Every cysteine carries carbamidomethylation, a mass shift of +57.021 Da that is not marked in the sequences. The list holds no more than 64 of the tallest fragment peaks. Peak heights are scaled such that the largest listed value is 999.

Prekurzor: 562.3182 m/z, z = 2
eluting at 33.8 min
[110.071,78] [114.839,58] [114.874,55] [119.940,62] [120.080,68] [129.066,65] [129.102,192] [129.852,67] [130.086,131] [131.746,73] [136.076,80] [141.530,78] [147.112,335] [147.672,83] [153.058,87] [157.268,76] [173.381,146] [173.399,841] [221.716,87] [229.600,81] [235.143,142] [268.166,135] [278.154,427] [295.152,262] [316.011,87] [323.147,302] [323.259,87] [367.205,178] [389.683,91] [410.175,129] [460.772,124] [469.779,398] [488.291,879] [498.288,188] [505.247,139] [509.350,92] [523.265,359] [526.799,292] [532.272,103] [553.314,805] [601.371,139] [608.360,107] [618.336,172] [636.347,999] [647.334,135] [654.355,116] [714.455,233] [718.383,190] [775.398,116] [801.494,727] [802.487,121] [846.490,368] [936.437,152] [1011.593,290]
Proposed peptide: AGGHSLIPLMK
Estimated confidence: confident
Modified residues: none
Explained intensity: 67%
From protein: Carbon monoxide dehydrogenase medium chain (cutM1, A0A0D8FX23)
Protein's organism: Ferrimicrobium acidiphilum
Explained peaks: [(147.112, "y1"), (278.154, "y2"), (488.291, "y4"), (601.371, "y5"), (714.455, "y6"), (801.494, "y7"), (469.779, "y8²⁺"), (498.288, "y9²⁺"), (526.799, "y10²⁺"), (129.066, "b2"), (323.147, "b4"), (410.175, "b5"), (523.265, "b6"), (636.347, "b7"), (367.205, "b8²⁺"), (846.490, "b9"), (129.102, "y1-H2O"), (130.086, "y1-NH3"), (460.772, "y8-H2O²⁺"), (505.247, "b6-H2O"), (618.336, "b7-H2O"), (295.152, "a4"), (553.314, "precursor-H2O²⁺"), (110.071, "imm. H")]

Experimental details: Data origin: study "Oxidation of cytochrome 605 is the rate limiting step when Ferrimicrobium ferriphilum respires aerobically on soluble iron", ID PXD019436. Taxon: Ferrimicrobium acidiphilum DSM 19497. The sample: run type: fraction series; strain: DSM 19497; material: cells; fraction: basic reverse phase fraction 04. Digested with trypsin. Tandem mass spectra were obtained on Orbitrap Fusion by means of HCD fragmentation.